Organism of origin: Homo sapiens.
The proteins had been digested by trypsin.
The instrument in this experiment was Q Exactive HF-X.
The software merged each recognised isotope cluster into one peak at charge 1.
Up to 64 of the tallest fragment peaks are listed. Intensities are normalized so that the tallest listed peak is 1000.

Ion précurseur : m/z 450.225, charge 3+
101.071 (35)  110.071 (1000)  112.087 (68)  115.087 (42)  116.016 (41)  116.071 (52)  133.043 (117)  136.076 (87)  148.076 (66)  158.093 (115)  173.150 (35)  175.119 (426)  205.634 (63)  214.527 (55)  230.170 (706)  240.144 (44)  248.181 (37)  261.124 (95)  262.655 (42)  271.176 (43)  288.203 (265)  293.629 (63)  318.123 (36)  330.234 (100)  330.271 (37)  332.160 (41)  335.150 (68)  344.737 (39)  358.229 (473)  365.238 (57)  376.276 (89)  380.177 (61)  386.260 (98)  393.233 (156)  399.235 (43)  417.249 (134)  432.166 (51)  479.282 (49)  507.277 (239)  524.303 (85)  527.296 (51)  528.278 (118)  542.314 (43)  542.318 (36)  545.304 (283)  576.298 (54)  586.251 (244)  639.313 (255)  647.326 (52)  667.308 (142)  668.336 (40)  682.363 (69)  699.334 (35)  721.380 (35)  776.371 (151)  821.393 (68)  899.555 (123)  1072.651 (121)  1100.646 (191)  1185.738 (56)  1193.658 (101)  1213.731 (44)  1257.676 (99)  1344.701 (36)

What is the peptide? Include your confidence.
  (+229.16)-YNC(+57.02)HQEIR, 0.99

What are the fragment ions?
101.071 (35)[immonium Q]  110.071 (1000)[immonium H]  112.087 (68)[immonium R-17]  115.087 (42)[?]  116.016 (41)[?]  116.071 (52)[?]  133.043 (117)[immonium C(cam)]  136.076 (87)[immonium Y]  148.076 (66)[?]  158.093 (115)[y1-17]  173.150 (35)[?]  175.119 (426)[y1]  205.634 (63)[?]  214.527 (55)[?]  230.170 (706)[intact tag]  240.144 (44)[?]  248.181 (37)[?]  261.124 (95)[?]  262.655 (42)[?]  271.176 (43)[y2-17]  288.203 (265)[y2]  293.629 (63)[?]  318.123 (36)[?]  330.234 (100)[?]  330.271 (37)[?]  332.160 (41)[?]  335.150 (68)[?]  344.737 (39)[?]  358.229 (473)[?]  365.238 (57)[a1]  376.276 (89)[?]  380.177 (61)[?]  386.260 (98)[?]  393.233 (156)[b1]  399.235 (43)[y3-18]  417.249 (134)[y3]  432.166 (51)[?]  479.282 (49)[a2]  507.277 (239)[b2]  524.303 (85)[?]  527.296 (51)[y4-18]  528.278 (118)[y4-17]  542.314 (43)[?]  542.318 (36)[?]  545.304 (283)[y4]  576.298 (54)[?]  586.251 (244)[?]  639.313 (255)[a3]  647.326 (52)[?]  667.308 (142)[b3]  668.336 (40)[?]  682.363 (69)[y5]  699.334 (35)[?]  721.380 (35)[?]  776.371 (151)[?]  821.393 (68)[?]  899.555 (123)[?]  1072.651 (121)[?]  1100.646 (191)[?]  1185.738 (56)[?]  1193.658 (101)[?]  1213.731 (44)[?]  1257.676 (99)[?]  1344.701 (36)[?]

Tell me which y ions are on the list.
y1, y2, y3, y4 and y5.

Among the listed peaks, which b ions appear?
b1, b2 and b3.